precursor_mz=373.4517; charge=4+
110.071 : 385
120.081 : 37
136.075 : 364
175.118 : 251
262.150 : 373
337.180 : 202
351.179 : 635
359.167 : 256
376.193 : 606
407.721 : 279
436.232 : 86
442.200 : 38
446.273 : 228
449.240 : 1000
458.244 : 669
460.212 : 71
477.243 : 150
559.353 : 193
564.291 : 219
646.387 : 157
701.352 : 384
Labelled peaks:
  175.12 y(1) +R
  262.15 y(2) +S
  376.19 y(3) +N
  477.24 y(4) +T
  564.29 b(4)
  701.35 b(5) +H
  351.18 b(5)++
  407.72 b(6)++ +L
  458.24 b(7)++ +T
  359.17 y(3)-NH3
  460.21 y(4)-NH3
  449.24 b(7)-H2O++
  110.07 immonium H
  120.08 immonium F
  136.08 immonium Y
Call: RPFYHLTVTNSR, probability 99%
Calculated mass: 1489.7790 Da
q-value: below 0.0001
Protein: Small ribosomal subunit protein bS16 (rpsP, Q88MV6)
Observed mass: 1489.778 Da

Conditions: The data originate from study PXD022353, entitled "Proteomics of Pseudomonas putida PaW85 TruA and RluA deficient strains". Species of origin: Pseudomonas putida KT2440. Protein cleavage by trypsin. The instrument in this experiment was LTQ Orbitrap XL.